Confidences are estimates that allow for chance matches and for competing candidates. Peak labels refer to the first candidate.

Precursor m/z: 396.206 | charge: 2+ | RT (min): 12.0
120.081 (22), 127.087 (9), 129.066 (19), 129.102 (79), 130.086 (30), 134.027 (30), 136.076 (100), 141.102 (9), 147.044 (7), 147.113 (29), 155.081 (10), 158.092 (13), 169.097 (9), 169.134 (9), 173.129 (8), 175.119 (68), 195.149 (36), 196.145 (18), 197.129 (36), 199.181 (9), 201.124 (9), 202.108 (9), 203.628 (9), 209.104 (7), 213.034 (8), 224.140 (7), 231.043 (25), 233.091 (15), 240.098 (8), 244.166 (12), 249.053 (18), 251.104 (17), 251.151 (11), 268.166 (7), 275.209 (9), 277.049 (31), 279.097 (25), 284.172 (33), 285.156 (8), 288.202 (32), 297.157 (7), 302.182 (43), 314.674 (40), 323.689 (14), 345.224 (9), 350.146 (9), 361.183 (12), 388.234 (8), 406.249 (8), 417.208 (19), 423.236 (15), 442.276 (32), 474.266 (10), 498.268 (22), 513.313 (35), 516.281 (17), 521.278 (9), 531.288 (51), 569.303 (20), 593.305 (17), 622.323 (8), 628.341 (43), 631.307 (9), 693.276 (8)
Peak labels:
| m/z | ion |
|---|---|
| 136.076 | immonium Y |
| 158.092 | y1-NH3 |
| 175.119 | y1 |
| 251.104 | a2 |
| 268.166 | internal-PLG |
| 279.097 | b2 |
| 314.674 | y6^2+ |
| 345.224 | y3 |
| 442.276 | y4 |
| 513.313 | y5 |
| 628.341 | y6 |
Leading candidate: YDAPLGR
Probability: 95%
Mods: none | Share of listed intensity explained: 30% | Bond coverage: 5 of 6 | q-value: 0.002

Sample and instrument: The digest was prepared with trypsin. Data were collected with HCD fragmentation on Q Exactive HF.